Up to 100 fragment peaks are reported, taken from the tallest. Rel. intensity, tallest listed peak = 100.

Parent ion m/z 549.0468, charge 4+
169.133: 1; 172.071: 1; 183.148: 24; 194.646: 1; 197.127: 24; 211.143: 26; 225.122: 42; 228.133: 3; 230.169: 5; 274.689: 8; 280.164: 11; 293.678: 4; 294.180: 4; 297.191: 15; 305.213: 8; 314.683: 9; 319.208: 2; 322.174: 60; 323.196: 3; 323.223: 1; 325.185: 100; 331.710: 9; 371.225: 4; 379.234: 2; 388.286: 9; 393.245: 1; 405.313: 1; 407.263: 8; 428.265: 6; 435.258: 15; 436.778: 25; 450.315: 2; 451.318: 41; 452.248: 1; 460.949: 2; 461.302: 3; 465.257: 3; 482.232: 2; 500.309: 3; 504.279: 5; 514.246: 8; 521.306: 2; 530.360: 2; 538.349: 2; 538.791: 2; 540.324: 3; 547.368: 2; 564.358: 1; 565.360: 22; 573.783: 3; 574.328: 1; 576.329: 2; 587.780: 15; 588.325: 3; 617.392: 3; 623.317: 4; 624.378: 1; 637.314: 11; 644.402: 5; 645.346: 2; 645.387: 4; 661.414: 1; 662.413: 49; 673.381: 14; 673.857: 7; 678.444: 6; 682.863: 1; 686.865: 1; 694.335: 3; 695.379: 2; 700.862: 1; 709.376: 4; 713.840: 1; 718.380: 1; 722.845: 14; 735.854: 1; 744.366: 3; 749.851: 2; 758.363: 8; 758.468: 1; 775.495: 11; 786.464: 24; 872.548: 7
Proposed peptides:
1) [TMTpro]-RQS[Phospho]VGDFVNGALNK[TMTpro] | 0.85
Modified residues: a TMTpro tag on the N-terminus, phosphorylation on S3 and a TMTpro tag on K14
Molecular formula: C80[13C]14H156N23[15N]4O30P
Calculated monoisotopic mass: 2192.1600 Da
Error: -0.9 ppm
Explained intensity: 22%
Bond coverage: 8 of 13
Neutral mass: 2192.158 Da
Labelled peaks:
  305.213 cleaved tag
  379.234 b4-H3PO4++
  451.318 y1+
  465.257 b6-H3PO4++
  514.246 b6++
  538.791 b7-H3PO4++
  565.360 y2+
  587.780 b7++
  588.325 b8-H3PO4++
  637.314 b8++
  645.346 b9-H3PO4++
  661.414 y3-NH3+
  673.857 b10-H3PO4++
  678.444 y3+
  694.335 b9++
  709.376 b11-H3PO4++
  713.840 b10-H2O++
  722.845 b10++
  749.851 b11-NH3++
  758.363 b11++

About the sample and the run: Conditions of this sample: fraction: 6. Protein cleavage by trypsin. Ion dissociation was performed by HCD.